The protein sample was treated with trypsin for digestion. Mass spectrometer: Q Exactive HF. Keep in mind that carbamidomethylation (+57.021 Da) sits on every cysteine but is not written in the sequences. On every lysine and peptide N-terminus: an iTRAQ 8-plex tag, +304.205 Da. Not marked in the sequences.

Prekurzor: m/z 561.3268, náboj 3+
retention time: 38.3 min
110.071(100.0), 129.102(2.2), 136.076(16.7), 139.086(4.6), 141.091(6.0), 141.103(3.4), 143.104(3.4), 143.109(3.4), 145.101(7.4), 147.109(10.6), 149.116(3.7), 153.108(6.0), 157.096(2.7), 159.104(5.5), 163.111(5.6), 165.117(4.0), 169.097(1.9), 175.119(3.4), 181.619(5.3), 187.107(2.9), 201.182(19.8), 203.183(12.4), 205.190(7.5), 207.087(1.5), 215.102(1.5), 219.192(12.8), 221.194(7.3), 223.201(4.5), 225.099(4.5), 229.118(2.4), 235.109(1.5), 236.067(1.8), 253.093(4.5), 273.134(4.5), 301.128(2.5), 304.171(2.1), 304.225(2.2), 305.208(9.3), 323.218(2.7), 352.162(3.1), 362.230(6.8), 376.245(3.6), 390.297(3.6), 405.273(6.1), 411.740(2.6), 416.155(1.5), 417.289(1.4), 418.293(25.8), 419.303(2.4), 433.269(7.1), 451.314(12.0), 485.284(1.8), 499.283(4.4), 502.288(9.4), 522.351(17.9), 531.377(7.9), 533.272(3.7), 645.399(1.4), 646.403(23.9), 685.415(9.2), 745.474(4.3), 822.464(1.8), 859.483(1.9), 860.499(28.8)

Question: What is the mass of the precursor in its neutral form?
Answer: By the relation M = (m/z − 1.00728) × 3, M is 1680.959 Da.

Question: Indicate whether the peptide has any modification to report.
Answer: No, none to report.

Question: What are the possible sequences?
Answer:
1. LIDVDHYAK: 0.99

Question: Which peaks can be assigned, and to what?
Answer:
y1+: 451.314
y2+: 522.351
y3+: 685.415
y4+: 822.464
y4++: 411.740
b1+: 418.293
b2+: 531.377
b3+: 646.403
b4+: 745.474
b5+: 860.499
b6++: 499.283
a1+: 390.297
int DV-CO: 187.107
int DV: 215.102
int DH-CO: 225.099
int ID: 229.118
int YA: 235.109
int DH: 253.093
int HY-CO: 273.134
int HY: 301.128
int VDH: 352.162
int DHY: 416.155
Imm-H: 110.071
Imm-Y: 136.076
intact tag: 305.208

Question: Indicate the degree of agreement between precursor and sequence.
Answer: Computed m/z 561.3293, giving -4.4 ppm error.